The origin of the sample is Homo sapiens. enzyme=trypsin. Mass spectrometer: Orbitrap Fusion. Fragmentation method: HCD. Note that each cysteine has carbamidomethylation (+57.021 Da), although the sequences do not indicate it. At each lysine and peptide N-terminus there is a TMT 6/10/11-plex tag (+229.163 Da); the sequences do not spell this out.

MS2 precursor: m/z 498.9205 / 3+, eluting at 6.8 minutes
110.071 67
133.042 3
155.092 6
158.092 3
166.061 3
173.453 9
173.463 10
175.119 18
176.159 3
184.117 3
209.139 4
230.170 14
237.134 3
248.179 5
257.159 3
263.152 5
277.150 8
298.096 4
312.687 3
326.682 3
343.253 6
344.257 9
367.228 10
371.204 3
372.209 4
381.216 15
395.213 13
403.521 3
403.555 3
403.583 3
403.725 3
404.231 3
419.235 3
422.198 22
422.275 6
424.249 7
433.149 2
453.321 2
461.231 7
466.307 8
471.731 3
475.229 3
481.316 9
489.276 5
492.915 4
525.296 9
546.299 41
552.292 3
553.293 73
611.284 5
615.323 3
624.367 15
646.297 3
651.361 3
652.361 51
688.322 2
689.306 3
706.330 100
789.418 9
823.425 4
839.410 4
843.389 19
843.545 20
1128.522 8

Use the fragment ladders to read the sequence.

Given a precursor m/z of 498.9205 and a charge of 3+, the neutral mass equals 1493.740 Da.

Take water plus a proton (19.018) as the start and read the y series from the C-terminus:
y1 175.119: +156.101 = R
y ion 489.276: +314.157 = perhaps Q + W (order unknown)
y ion 546.299: +57.023 = G
y ion 706.330: +160.031 = C(+57.02)
y ion 843.389: +137.059 = H
y ion 1128.522: +285.133 = perhaps E + R, or V + W (order unknown)
Step from the final y ion to the whole peptide (MH+): 366.22 = H with the terminal +229.16

b series, read from the N-terminus, starting from a proton (1.007):
b1 367.228: +366.221 = H with the terminal +229.16
b2 424.249: +57.021 = G
b3 553.293: +129.044 = E
b4 652.361: +99.068 = V
b5 789.418: +137.057 = H

Combined: HGEVHCG<gap 314.157>R. These steps give only the mass of each gap.

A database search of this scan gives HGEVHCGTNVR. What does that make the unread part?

314.157 = TNV (calculated 314.159)
Calculated mass 1493.736 Da; observed 1493.740 Da.

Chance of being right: 99%
Peak labels: y1 = 175.12 | y4 = 489.28 | y5 = 546.30 | y6 = 706.33 | y7 = 843.39 | y7++ = 422.20 | y8++ = 471.73 | y10 = 1128.52 | b1 = 367.23 | b1++ = 184.12 | b2 = 424.25 | b3 = 553.29 | b3++ = 277.15 | b4 = 652.36 | b4++ = 326.68 | b5 = 789.42 | b5++ = 395.21 | b6++ = 475.23 | b9++ = 611.28 | y1-NH3 = 158.09 | y2-NH3 = 257.16 | y3-NH3 = 371.20 | y6-H2O = 688.32 | y6-NH3 = 689.31 | a3 = 525.30 | a4 = 624.37 | p-H2O+++ = 492.92 | internal VH-CO = 209.14 | internal VH = 237.13 | internal HC = 298.10 | internal CGTN = 433.15 | imm(H) = 110.07 | imm(C(cam)) = 133.04 | tag ion = 230.17